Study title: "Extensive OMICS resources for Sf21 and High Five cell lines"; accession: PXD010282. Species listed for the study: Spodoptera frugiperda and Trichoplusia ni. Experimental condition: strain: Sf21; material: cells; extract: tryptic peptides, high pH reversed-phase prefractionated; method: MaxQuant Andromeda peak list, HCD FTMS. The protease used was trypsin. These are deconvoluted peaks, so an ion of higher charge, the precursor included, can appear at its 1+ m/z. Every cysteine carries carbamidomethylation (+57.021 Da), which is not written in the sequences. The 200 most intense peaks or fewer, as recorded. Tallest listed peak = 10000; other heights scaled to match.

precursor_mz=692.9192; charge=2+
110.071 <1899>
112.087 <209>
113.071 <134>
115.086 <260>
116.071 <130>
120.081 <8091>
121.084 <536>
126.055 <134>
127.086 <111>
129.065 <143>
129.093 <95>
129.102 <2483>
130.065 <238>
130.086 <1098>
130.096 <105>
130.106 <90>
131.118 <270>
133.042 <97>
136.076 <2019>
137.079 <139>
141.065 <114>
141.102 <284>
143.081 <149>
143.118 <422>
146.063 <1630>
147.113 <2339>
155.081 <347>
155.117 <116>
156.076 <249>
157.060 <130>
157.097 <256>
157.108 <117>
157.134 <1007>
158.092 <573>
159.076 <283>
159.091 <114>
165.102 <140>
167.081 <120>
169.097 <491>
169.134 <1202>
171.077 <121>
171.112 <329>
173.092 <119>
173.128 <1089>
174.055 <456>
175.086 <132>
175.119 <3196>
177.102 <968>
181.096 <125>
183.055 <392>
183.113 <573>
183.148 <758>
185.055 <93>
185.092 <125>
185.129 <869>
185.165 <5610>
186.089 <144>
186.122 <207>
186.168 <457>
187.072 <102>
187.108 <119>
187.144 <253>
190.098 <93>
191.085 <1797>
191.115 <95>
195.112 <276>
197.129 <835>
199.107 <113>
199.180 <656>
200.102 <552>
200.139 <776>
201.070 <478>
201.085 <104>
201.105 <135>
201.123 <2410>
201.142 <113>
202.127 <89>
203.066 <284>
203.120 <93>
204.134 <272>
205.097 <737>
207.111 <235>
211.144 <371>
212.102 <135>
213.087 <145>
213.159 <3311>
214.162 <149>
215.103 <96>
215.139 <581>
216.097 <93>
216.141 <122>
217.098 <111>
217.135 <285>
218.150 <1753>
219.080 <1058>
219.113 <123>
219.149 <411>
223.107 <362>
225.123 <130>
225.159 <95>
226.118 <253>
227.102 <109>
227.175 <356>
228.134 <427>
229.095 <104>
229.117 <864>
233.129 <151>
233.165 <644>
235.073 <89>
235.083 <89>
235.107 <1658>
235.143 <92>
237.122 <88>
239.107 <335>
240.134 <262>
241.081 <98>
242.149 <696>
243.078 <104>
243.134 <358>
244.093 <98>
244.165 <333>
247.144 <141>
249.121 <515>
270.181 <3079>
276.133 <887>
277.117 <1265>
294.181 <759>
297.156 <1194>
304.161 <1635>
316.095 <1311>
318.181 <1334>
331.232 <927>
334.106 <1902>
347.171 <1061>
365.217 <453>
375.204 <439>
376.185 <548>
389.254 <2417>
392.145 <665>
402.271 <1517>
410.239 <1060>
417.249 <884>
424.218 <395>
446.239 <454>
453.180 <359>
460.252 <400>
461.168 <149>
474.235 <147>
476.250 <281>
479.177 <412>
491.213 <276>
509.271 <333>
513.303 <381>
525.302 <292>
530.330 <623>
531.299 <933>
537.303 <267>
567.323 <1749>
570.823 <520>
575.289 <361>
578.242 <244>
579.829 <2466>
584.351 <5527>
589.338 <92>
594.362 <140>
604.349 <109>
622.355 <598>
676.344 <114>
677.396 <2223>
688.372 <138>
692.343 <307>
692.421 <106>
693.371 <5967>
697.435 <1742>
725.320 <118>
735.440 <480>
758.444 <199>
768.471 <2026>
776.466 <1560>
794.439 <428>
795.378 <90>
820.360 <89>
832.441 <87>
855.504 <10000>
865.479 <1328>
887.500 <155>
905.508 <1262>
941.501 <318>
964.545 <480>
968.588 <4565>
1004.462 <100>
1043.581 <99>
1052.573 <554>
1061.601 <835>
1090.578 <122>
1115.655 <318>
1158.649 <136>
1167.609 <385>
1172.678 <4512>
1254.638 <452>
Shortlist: {"LVGFISAIPAQLR": "99%"}
Mods: none | Formula: C65H109N17O16 | Calculated mass: 1383.8238 Da | Mass error: +0.0 ppm | Explained intensity: 50% | Backbone bonds with an ion: 8 of 12 | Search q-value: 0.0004 | Organism: Spodoptera frugiperda | Observed mass: 1383.824 Da | Residues the ladder does not order: L1-V2, P9-L12
Fragment ions: {"112.09": "imm(R-NH3)", "120.08": "imm(F)", "121.08": "imm(F)+i", "129.10": "internal VG-CO", "141.07": "internal SA-H2O", "141.10": "internal PA-CO", "157.10": "internal VG", "157.11": "y1-H2O", "157.13": "internal AI-CO", "158.09": "y1-NH3", "159.08": "internal SA", "169.10": "internal PA", "173.13": "internal IS-CO", "175.12": "y1", "177.10": "internal GF-CO", "183.11": "internal IS-H2O", "183.15": "internal IP-CO", "185.13": "internal AI", "185.17": "a2", "186.17": "a2+i", "200.10": "internal AQ", "201.12": "internal IS", "202.13": "internal IS+i", "205.10": "internal GF", "211.14": "internal IP", "213.16": "b2", "214.16": "b2+i", "242.15": "internal QL", "270.18": "b3", "297.16": "internal PAQ", "318.18": "internal GFI", "389.25": "a4", "410.24": "internal IPAQ", "417.25": "b4", "530.33": "b5", "567.32": "y5-NH3", "584.35": "y5", "697.44": "y6", "768.47": "y7", "855.50": "y8", "968.59": "y9", "1115.66": "y10", "1172.68": "y11"}